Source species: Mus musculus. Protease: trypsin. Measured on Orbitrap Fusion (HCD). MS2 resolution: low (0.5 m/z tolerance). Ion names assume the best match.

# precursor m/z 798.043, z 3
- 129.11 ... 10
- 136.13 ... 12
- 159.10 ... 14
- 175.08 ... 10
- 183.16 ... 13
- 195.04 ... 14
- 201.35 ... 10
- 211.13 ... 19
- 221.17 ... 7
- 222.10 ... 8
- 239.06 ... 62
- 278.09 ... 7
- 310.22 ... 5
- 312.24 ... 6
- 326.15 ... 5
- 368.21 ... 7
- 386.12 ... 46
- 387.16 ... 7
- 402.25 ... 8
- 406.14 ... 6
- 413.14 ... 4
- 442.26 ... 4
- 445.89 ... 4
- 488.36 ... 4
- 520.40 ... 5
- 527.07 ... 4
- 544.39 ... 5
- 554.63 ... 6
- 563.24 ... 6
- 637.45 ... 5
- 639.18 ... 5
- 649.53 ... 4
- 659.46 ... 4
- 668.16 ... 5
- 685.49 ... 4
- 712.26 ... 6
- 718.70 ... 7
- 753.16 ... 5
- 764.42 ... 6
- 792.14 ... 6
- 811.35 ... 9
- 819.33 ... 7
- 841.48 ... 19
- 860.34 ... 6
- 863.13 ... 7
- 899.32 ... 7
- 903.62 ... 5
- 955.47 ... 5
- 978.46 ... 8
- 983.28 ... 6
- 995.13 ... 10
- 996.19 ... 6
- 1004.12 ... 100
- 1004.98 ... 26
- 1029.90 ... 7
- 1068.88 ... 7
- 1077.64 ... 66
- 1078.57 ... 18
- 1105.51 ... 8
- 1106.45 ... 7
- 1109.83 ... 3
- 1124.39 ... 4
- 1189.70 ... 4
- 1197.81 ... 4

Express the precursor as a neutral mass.
2391.107 Da, calculated as (m/z − 1.00728) × 3.

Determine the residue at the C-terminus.
Arginine, R.

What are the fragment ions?
y1 +R 175.08; y3 +AR 402.25; y6 +YMD 811.35; y13^2 841.48; y15^2 +LD 955.47; y16^2 +P 1004.12; y17^2 +F 1077.64; b2 +TH 239.06; b3 +F 386.12; y16-18^2 995.13; b2-18 221.17; b2-17 222.10; b3-18 368.21; a2 211.13; imm(Y) 136.13; imm(W) 159.10; b3 M+1 387.16

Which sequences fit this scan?
THFPLDVQWNDLDYMDARR
Probability: 0.99
Also possible: none

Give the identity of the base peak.
Ion: y16^2. m/z: 1004.12. Corresponds to the last 16 residues (PLDVQWNDLDYMDARR), charge 2+.

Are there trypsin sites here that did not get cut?
1 missed, following R18.

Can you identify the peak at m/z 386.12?
The signal at m/z 386.12 corresponds to b3, namely the first 3 residues (THF), charge 1+.

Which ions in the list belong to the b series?
b2 and b3.